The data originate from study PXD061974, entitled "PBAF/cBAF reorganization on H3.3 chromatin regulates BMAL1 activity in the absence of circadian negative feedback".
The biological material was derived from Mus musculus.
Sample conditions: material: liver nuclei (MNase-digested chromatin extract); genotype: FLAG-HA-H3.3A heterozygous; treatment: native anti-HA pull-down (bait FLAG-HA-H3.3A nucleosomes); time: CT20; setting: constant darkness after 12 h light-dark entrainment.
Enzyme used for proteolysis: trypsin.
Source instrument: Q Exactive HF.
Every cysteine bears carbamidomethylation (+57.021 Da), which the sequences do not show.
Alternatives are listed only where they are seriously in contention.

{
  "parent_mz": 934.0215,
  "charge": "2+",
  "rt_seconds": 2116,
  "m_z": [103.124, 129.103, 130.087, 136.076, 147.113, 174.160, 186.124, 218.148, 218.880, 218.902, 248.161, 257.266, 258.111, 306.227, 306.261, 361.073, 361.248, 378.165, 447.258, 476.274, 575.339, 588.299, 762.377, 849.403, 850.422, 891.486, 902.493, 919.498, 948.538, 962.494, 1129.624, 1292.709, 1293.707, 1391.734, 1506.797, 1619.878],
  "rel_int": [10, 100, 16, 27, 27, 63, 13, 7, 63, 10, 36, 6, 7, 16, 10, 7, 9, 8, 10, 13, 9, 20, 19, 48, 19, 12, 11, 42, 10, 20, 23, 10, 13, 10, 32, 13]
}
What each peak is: 129.10 y1-H2O; 130.09 y1-NH3; 136.08 Imm-Y; 147.11 y1; 248.16 y2; 361.25 y3; 378.17 YVD internal; 476.27 y4; 575.34 y5; 588.30 PLYVD internal; 919.50 b8; 948.54 y8; 1129.62 b10; 1292.71 b11; 1293.71 b11 iso1; 1506.80 b13; 1619.88 b14
Candidate sequences: {"LRNLTYSAPLYVDITK": 0.90}
Modifications: none
Elemental formula: C86H139N21O25
Calculated monoisotopic mass: 1866.0251 Da
Share of listed intensity explained: 53%
Bonds covered: 7 of 15
Protein match: DNA-directed RNA polymerase II subunit RPB2 (Polr2b, Q8CFI7)
Location: 115-130
Measured neutral mass: 1866.028 Da